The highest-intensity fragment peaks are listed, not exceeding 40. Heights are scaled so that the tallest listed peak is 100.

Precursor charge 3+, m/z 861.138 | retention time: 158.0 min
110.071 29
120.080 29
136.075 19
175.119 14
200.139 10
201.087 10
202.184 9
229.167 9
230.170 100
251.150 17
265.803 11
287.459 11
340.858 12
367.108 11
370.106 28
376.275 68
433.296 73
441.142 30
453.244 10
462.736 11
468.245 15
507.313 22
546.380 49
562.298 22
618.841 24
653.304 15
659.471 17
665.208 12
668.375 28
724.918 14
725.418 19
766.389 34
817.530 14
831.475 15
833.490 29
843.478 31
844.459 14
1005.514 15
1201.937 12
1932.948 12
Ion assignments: {"230.170": "intact tag", "433.296": "y2", "376.275": "y1", "546.380": "y3", "766.389": "b7", "110.071": "immonium H", "120.080": "immonium F", "251.150": "b2", "659.471": "y4", "653.304": "b6", "1005.514": "b10", "817.530": "y6", "453.244": "int(PAAVN)"}
Putative IDs:
1) HLVMGDIPAAVNAFQEAASLLGK[TMT6plex] | 0.90
Elemental formula: C113[13C]4H190N29[15N]O33S; Calculated mass: 2580.3937 Da; Explained intensity: 51%; Bond coverage: 9 of 22; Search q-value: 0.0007; Protein: Nuclear autoantigenic sperm protein (NASP, A0ABI8A0V1); Neutral mass: 2580.392 Da

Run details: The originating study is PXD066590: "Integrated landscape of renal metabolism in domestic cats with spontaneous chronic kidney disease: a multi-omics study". The material is from Felis catus. Proteins were cut into peptides with trypsin. MS used: Orbitrap Fusion Lumos.